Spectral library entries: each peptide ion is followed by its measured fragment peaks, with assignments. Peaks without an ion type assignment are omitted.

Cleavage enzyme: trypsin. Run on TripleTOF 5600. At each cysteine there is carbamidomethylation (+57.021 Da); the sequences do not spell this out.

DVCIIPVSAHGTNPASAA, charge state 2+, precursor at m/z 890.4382
215.099 ... 3 (b2), 274.122 ... 3 (int. CI), 375.133 ... 36 (b3), 416.214 ... 9 (y5), 488.217 ... 42 (b4),
573.309 ... 3 (a5), 601.298 ... 18 (b5), 797.426 ... 4 (b7), 836.917 ... 2 (b17-H2O++), 837.401 ... 2 (b17-NH3++),
845.913 ... 4 (b17++), 878.411 ... 2 (y10-H2O), 881.430 ... 4 (parent-H2O++), 896.438 ... 3 (y10), 983.451 ... 8 (y11),
1161.546 ... 4 (y13-H2O), 1179.583 ... 87 (y13), 1292.671 ... 15 (y14), 1364.673 ... 7 (b13), 1405.726 ... 3 (y15),
1532.767 ... 1 (b15), 1779.868 ... 100 (parent)
Confidence: 0.99

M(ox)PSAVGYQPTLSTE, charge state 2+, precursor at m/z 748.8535
148.062 ... 17 (y1), 245.098 ... 16 (b2), 249.109 ... 28 (y2), 336.138 ... 31 (y3), 502.241 ... 24 (b5),
647.325 ... 47 (y6), 694.326 ... 16 (a7), 722.305 ... 23 (b7), 739.840 ... 31 (parent-H2O++), 786.379 ... 25 (b8-CH4SO),
850.371 ... 100 (b8), 929.411 ... 10 (b9-H2O), 1048.461 ... 10 (b10), 1161.571 ... 27 (b11), 1248.596 ... 35 (b12)
Confidence: 0.98